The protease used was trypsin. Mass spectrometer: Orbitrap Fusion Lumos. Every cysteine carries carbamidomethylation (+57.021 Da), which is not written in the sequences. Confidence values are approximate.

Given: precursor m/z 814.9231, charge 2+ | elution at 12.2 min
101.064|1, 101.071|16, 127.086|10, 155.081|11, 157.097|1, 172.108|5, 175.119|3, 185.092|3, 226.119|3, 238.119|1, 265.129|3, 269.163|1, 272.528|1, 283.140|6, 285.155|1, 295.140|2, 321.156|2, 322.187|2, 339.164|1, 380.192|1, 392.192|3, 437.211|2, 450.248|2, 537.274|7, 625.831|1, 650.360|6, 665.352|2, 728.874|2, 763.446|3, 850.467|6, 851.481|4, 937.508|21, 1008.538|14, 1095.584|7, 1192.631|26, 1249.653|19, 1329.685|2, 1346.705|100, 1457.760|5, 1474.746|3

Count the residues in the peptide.
Peptide length = 16 residues.

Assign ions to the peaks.
175.12 → y1+
322.19 → y2+
450.25 → y3+
537.27 → y4+
650.36 → y5+
763.45 → y6+
850.47 → y7+
937.51 → y8+
1008.54 → y9+
1095.58 → y10+
1192.63 → y11+
1249.65 → y12+
1346.71 → y13+
1474.75 → y14+
155.08 → b2+
283.14 → b3+
380.19 → b4+
437.21 → b5+
1329.69 → y13-NH3+
728.87 → y14-H2O++
265.13 → b3-H2O+
127.09 → a2+
157.10 → internal PS-CO
185.09 → internal PS
226.12 → internal PQ
339.16 → internal PGPS
101.07 → Imm-Q

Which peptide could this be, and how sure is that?
GPQPGPSASSLLSQFR (prob. 99%)

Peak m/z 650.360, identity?
The ion observed at m/z 650.360 is y5+. It represents the last 5 residues (LSQFR), charge 1+.

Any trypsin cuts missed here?
The peptide contains none.

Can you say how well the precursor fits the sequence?
m/z calculated: 814.9232. Resulting error: -0.1 ppm.